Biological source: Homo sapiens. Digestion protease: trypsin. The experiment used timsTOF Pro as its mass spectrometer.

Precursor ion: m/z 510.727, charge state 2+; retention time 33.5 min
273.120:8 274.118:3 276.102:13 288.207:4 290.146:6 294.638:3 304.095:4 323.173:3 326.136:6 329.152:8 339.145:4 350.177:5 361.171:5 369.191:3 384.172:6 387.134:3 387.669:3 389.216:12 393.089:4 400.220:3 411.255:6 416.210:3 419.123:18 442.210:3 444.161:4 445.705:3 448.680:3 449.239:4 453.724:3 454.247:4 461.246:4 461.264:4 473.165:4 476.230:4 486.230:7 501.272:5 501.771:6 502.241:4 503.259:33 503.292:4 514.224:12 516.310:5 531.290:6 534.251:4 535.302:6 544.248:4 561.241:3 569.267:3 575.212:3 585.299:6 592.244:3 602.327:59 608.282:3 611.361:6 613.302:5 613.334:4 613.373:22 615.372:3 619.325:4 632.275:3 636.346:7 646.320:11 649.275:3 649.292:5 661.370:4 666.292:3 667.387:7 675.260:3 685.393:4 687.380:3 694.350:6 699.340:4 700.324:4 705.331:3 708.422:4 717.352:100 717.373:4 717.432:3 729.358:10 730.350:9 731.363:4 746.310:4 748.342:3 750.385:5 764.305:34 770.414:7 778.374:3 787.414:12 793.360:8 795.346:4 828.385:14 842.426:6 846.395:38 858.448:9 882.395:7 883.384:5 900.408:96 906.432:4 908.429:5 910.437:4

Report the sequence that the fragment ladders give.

A precursor at m/z 510.727 with charge 2+ means a neutral mass of 1019.439 Da.

We read the y series from the C-terminus, starting from water plus a proton (19.018):
y2 290.146: +271.128 = a gap (could be D + R, in either order)
y3 389.216: +99.070 = V
y4 503.259: +114.043 = N
y5 602.327: +99.068 = V
y6 717.352: +115.025 = D
y7 846.395: +129.043 = E
Interval from the last y ion to the full peptide (MH+): 174.05 = C(+71.04)

b-ion ladder, read starting at the N-terminus, from a single proton (1.007):
b2 304.095: +303.088 = a gap (could be C(+71.04) + E, in either order)
b3 419.123: +115.028 = D

Partial sequence: C[Propionamide]EDVNV[gap 271.128].

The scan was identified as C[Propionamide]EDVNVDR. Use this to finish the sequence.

- DR: calculated 271.128, observed 271.128
Its calculated mass is 1019.434 Da, and the precursor gives 1019.439.

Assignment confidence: 99%
Interpreted peaks:
y2-NH3	273.120
a2	276.102
y2	290.146
b2	304.095
y6-H2O++	350.177
y3	389.216
b3	419.123
y4-NH3	486.230
y4	503.259
y5-NH3	585.299
y5	602.327
y6-H2O	699.340
y6-NH3	700.324
y6	717.352
y7-H2O	828.385
y7	846.395